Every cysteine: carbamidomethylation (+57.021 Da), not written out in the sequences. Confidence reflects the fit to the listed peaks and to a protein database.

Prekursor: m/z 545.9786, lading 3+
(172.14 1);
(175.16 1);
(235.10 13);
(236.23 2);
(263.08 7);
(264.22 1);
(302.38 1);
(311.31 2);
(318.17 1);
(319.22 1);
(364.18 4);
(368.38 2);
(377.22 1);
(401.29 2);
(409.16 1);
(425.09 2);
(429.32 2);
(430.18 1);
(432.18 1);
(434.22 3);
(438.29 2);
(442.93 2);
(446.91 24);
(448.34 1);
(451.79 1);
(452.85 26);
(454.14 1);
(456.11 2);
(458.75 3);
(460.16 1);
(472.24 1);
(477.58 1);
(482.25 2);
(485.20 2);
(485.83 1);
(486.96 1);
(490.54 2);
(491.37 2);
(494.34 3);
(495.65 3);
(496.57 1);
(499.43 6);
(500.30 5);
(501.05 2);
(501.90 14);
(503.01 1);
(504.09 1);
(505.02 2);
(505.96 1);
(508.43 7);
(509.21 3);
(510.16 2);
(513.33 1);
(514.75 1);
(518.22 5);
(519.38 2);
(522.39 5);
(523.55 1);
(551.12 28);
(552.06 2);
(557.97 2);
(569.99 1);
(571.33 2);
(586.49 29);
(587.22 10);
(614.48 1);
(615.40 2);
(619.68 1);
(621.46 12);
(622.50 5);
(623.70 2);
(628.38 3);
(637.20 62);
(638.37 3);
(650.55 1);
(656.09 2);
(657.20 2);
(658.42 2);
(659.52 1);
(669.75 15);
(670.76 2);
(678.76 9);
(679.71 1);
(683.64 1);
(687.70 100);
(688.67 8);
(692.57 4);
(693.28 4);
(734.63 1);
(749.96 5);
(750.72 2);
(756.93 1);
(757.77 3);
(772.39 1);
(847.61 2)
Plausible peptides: {"DFTTAPRLIVIRSF": "99%"}
Mods: none
Monoisotopic mass: 1634.9144 Da
Precursor mass error: -0.3 ppm
Share of listed intensity explained: 63%
Cleavages seen: 7 of 13
Protein: Eukaryotic translation initiation factor 2 subunit gamma (tif213, Q09130)
Position in protein: 229-242
Organism: Schizosaccharomyces pombe
Labelled peaks: a2 or y2-H2O at 235.10; b2 at 263.08; b3 at 364.18; y12-H2O^3+ at 452.85; y13-H2O^3+ or y8^2+ at 501.90; b5-H2O at 518.22; b5-H2O isotope at 519.38; y4 at 522.39; y4 isotope at 523.55; y9^2+ at 551.12; b10^2+ at 557.97; y10^2+ at 586.49; b6-H2O at 615.40; y5 at 621.46; y5 isotope at 622.50; y11^2+ at 637.20; y12-H2O^2+ at 678.76; y12^2+ at 687.70; b12^2+ at 692.57

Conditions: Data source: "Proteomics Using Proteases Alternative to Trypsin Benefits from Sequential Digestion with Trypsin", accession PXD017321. Source organism: Schizosaccharomyces pombe OY26. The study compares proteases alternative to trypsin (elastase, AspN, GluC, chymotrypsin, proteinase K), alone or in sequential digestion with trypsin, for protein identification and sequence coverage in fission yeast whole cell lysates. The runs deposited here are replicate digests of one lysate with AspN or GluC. Recorded for this sample: strain: oy26; material: whole cell lysate; extract: in-gel digest with AspN. Digestion: Asp-N. The peptide ions were fragmented by CID; the mass spectrometer was LTQ Orbitrap Elite. MS2 resolution: low (0.5 m/z tolerance).